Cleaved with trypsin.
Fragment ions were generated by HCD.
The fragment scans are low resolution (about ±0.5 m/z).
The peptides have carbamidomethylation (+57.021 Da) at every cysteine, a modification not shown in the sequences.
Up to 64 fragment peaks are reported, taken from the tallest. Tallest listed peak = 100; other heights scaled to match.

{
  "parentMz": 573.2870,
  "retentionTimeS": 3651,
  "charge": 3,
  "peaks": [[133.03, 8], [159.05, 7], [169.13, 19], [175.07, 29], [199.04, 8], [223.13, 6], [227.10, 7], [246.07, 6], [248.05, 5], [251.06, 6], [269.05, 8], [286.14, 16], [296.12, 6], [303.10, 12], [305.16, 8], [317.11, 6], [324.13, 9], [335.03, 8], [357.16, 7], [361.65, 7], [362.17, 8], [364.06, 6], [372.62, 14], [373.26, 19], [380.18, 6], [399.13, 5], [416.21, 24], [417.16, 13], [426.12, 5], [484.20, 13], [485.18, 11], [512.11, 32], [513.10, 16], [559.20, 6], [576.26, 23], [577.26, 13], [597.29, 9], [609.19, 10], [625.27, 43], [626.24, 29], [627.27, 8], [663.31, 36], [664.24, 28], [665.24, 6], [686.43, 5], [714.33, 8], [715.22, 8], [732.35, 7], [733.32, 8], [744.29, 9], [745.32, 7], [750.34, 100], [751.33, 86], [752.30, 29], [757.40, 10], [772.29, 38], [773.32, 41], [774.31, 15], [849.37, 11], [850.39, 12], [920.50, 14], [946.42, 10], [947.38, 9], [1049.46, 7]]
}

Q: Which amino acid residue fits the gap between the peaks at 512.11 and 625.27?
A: A gap of 113.16 fits leucine or isoleucine (L/I), residue mass 113.08.

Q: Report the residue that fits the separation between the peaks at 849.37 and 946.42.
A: Here the gap is 97.05, a match for proline (P) with its residue mass of 97.05.

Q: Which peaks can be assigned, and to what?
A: y6 = 750.34 | b5 = 625.27 | b6 or b13^2+ = 772.29 | y5 = 663.31 | b4 = 512.11 | y1 = 175.07 | y3 = 416.21 | y4 = 576.26 | y2-NH3 = 286.14 | a4 = 484.20 | y2 = 303.10 | y7 = 849.37 | y8 = 946.42 | a6 = 744.29 | a5 = 597.29 | y6-NH3 = 733.32 | y6-H2O = 732.35 | b3-H2O = 357.16 | immonium W = 159.05 | y4-NH3 = 559.20 | y3-NH3 = 399.13

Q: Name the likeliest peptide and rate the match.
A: STWHIFPVSSCIQR
Conf.: high

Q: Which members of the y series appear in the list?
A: y1, y2, y3, y4, y5, y6, y7 and y8.

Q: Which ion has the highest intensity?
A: The peak at m/z 750.34 is y6: the last 6 residues (SSCIQR), charge 1+.